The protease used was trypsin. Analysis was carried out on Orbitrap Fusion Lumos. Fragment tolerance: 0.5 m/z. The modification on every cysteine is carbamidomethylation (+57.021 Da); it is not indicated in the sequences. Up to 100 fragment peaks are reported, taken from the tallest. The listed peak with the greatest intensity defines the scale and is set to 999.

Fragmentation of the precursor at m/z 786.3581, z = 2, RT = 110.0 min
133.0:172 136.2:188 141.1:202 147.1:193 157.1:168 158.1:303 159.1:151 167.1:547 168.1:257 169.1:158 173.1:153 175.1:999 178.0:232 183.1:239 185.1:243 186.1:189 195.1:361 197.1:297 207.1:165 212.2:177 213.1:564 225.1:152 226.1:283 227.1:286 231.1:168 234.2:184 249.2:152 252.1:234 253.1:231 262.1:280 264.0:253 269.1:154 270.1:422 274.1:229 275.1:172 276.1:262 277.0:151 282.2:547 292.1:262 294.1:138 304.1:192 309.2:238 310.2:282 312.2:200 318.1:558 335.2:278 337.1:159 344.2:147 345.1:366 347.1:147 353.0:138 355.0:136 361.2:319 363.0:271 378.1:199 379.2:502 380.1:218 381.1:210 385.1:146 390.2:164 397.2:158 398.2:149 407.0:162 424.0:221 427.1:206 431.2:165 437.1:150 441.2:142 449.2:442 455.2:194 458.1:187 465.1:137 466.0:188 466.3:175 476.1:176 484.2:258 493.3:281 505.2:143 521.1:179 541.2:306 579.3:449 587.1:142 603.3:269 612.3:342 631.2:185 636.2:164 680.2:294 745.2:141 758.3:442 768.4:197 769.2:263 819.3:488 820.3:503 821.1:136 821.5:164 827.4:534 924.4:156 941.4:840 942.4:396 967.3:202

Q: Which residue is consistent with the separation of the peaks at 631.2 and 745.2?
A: The two peaks differ by 114.0; this matches asparagine (N), residue mass 114.0.

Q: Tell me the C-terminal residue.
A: Arginine, i.e. R.

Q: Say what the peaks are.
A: 175.1 (y(1)) | 335.2 (y(2)) | 579.3 (y(4)) | 680.2 (y(5)) | 827.4 (y(6)) | 941.4 (y(7)) | 225.1 (b(2)) | 437.1 (b(4)) | 631.2 (b(6)) | 745.2 (b(7)) | 157.1 (y(1)-H2O) | 924.4 (y(7)-NH3) | 207.1 (b(2)-H2O) | 304.1 (b(3)-H2O) | 476.1 (b(5)-H2O) | 197.1 (a(2)) | 294.1 (a(3)) | 942.4 (y(7) M+1)

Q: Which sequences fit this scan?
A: (-17.03)-QLPDGHNFTLMCR - confident